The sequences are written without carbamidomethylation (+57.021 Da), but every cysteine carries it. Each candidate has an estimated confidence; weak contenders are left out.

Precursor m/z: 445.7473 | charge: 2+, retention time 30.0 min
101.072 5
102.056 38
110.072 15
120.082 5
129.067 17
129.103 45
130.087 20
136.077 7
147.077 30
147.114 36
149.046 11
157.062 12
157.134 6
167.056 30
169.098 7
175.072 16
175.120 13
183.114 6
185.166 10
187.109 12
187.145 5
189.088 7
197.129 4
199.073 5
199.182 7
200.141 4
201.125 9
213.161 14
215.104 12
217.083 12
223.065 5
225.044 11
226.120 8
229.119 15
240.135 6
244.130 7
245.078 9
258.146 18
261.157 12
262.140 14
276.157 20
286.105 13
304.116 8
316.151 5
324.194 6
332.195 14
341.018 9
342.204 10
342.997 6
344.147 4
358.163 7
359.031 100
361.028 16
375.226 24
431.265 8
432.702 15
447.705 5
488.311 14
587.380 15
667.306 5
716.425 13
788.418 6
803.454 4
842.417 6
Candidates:
1. SSEVIVEK, 0.99
Modifications: none
Chemical formula: C38H67N9O15
Calculated monoisotopic mass: 889.4757 Da
Matched intensity: 41%
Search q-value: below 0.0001
Source protein: Uncharacterized protein (TCB3, A0A1D8PCX0)
Position in protein: 959-966
Organism: Candida albicans
Measured neutral mass: 889.480 Da
Order not fixed by the main ion series: none
Ions assigned:
101.072 5 unknown
102.056 38 imm. E
110.072 15 unknown
120.082 5 unknown
129.067 17 unknown
129.103 45 y1-H2O
130.087 20 y1-NH3
136.077 7 unknown
147.077 30 a2
147.114 36 y1
149.046 11 unknown
157.062 12 b2-H2O
157.134 6 unknown
167.056 30 unknown
169.098 7 unknown
175.072 16 b2
175.120 13 unknown
183.114 6 unknown
185.166 10 unknown
187.109 12 unknown
187.145 5 unknown
189.088 7 unknown
197.129 4 unknown
199.073 5 unknown
199.182 7 unknown
200.141 4 unknown
201.125 9 unknown
213.161 14 unknown
215.104 12 unknown
217.083 12 unknown
223.065 5 unknown
225.044 11 unknown
226.120 8 unknown
229.119 15 unknown
240.135 6 unknown
244.130 7 unknown
245.078 9 unknown
258.146 18 y2-H2O
261.157 12 unknown
262.140 14 unknown
276.157 20 y2
286.105 13 b3-H2O
304.116 8 b3
316.151 5 internal-SEV
324.194 6 internal-EVI-H2O
332.195 14 unknown
341.018 9 unknown
342.204 10 internal-EVI
342.997 6 unknown
344.147 4 unknown
358.163 7 unknown
359.031 100 unknown
361.028 16 unknown
375.226 24 y3
431.265 8 unknown
432.702 15 unknown
447.705 5 unknown
488.311 14 y4
587.380 15 y5
667.306 5 unknown
716.425 13 y6
788.418 6 unknown
803.454 4 y7
842.417 6 unknown

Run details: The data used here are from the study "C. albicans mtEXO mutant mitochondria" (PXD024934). The sample was taken from Candida albicans. The sample: material: isolated mitochondria; extract: FASP trypsin digest. Proteolytic enzyme: trypsin. Instrument: LTQ Orbitrap Elite; fragmentation: HCD.